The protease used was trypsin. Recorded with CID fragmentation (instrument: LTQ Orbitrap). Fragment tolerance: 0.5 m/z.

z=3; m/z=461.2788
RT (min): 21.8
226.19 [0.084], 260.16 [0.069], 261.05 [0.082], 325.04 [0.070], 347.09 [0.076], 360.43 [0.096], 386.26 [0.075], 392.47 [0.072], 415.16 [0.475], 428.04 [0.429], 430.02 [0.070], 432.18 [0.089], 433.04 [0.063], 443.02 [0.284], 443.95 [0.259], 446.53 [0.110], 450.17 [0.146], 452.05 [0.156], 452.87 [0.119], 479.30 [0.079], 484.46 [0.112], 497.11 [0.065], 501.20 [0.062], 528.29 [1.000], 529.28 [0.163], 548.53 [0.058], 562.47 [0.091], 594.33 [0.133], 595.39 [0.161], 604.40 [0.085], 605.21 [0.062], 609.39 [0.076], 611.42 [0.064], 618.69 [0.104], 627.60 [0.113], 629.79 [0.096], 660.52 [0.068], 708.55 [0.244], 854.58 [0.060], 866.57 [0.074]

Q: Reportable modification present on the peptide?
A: The answer is no.

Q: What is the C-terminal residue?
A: Lysine, written K.

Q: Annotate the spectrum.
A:
y2 +LK 260.16
y4 +QI 501.20
y7 +PKQ 854.58
y7^2 428.04
y8^2 +I 484.46
b3 +REE 415.16
b4 +I 528.29
b10^2 618.69
y10-18^2 604.40
b7-18^2 432.18
b10-18^2 609.39
b4 13C 529.28

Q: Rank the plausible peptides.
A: REEIPKQQILK
P(correct): 0.99

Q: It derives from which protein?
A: Amidinotransferase (Tb04.2L9.440, Q581V1), residues 116 to 126.

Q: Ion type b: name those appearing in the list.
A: b3, b4 and b10.

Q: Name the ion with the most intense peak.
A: The m/z 528.29 peak is b4, meaning the first 4 residues (REEI), charge 1+.